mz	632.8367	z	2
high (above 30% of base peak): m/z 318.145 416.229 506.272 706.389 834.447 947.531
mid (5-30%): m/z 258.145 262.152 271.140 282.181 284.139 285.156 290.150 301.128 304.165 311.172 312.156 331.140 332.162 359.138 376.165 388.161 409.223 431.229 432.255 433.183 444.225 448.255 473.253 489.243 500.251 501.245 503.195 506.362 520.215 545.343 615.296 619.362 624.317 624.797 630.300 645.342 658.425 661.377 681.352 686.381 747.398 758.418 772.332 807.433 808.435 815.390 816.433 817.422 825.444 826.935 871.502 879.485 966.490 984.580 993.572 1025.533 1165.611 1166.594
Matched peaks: {"262.152": "y2", "409.223": "y3", "506.272": "y4", "619.362": "y5", "706.389": "y6", "834.447": "y7", "947.531": "y8", "1165.611": "y9", "318.145": "b2", "431.229": "b3", "489.243": "y4-NH3", "816.433": "y7-H2O", "817.422": "y7-NH3", "290.150": "a2", "304.165": "int(W(+31.99)L-CO)", "332.162": "int(W(+31.99)L)"}
Candidate peptides: {"VW(+31.99)LQSLPFSR": "90%"}
Mods: dioxidation on W2 | Molecular formula: C59H89N15O16 | Calculated monoisotopic mass: 1263.6612 Da | Intensity explained: 54% | Bonds covered: 8 of 9 | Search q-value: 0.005 | Observed mass: 1263.659 Da

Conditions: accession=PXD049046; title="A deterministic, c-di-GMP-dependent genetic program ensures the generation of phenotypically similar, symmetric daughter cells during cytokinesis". In terms of species, the sample is from Myxococcus xanthus. Sample conditions: material: cells; treatment: biotin 100 µM and cephalexin 35 µg/ml; time: 4 h; medium: 1% CTT liquid medium; extract: streptavidin enrichment of biotinylated proteins, on-bead tryptic digest. Proteins were digested with trypsin. These are HCD spectra acquired on Orbitrap Exploris 480.